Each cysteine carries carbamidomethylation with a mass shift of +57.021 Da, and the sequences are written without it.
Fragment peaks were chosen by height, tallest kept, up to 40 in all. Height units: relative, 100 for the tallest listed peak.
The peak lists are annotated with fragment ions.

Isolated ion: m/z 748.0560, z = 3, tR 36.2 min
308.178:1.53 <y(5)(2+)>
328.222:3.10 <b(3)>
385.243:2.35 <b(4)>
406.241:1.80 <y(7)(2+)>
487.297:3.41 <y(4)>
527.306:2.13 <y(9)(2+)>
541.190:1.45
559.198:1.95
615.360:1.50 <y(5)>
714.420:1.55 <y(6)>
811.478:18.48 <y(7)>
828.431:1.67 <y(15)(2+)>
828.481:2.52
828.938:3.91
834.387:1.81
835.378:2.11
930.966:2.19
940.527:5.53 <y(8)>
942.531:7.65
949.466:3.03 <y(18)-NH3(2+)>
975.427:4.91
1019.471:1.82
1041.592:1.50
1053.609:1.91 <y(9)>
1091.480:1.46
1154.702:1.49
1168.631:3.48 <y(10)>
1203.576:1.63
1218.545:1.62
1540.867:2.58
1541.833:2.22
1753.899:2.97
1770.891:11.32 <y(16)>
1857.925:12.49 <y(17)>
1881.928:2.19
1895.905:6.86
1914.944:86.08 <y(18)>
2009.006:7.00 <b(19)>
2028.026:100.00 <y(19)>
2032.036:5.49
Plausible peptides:
* TLIGSDDTTGLDLEPVQRPSK, 0.99
PTMs: none
Theoretical neutral mass: 2241.1489 Da
Explained intensity: 82%
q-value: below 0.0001
Protein match: GTP cyclohydrolase 1 (folE, Q9AAY3)
Taxon: Caulobacter vibrioides
Precursor neutral mass: 2241.146 Da
Order taken from the database: T1-L2, D7-L11, R18-P19, S20-K21
Looks chimeric with: KIISESGLNVIAANDLSDGAEK, charge 3, m/z 748.73; its peaks: b(8) (828.48); y(8) (834.39); b(10) (1041.59); y(12) (1203.58)

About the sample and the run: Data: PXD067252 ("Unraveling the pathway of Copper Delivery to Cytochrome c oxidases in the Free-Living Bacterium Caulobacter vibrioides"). Sample source (organism): Caulobacter vibrioides NA1000. Sample conditions: strain: NA1000; material: whole cells. Digest: trypsin. Analysis was carried out on timsTOF Pro.